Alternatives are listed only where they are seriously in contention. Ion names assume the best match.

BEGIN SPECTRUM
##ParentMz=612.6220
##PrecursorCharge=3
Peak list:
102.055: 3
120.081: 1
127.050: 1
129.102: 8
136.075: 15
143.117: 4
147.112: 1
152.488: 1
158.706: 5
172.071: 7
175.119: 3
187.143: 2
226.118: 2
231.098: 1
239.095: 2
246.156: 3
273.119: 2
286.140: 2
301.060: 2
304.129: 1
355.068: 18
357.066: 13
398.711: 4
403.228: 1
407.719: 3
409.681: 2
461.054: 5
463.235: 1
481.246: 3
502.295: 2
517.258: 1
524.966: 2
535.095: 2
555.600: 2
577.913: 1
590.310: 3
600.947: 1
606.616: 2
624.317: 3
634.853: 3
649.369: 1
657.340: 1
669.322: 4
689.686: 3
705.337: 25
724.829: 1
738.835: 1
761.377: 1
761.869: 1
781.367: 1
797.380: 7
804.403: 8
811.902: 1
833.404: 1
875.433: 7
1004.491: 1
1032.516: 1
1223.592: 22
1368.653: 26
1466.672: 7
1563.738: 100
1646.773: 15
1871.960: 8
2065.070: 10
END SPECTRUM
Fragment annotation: y1 +R = 175.119; y3 +ID = 403.228; y4 +V = 502.295; y5 +F = 649.369; y11^2+ = 669.322; y12 +E = 1466.672; y13 +P = 1563.738; y14^3+ +T = 555.600; b2 +GN = 172.071; b3 +T = 273.119; y12-H2O^2+ = 724.829; y14-H2O = 1646.773; parent-H2O^3+ = 606.616; E immonium = 102.055; F immonium = 120.081
Proposed peptides:
- GNTPESNRDESFVIDR: 99%
Mods: none
Chemical formula: C75H118N24O30
Monoisotopic mass: 1834.8446 Da
Error: -0.2 ppm
Matched intensity: 38%
Bond coverage: 8 of 15
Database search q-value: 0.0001
Protein's organism: Homo sapiens
Observed mass: 1834.844 Da

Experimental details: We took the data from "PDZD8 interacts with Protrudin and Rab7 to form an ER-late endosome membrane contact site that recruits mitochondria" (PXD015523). The sample comes from Homo sapiens. Experimental condition: strain: HCT116; material: cells; treatment: DSP crosslinking; extract: immunoprecipitation, on-bead tryptic digest. Digestion enzyme: trypsin. Source instrument: Q Exactive Plus. These are deconvoluted peaks, so an ion of higher charge, the precursor included, can appear at its 1+ m/z.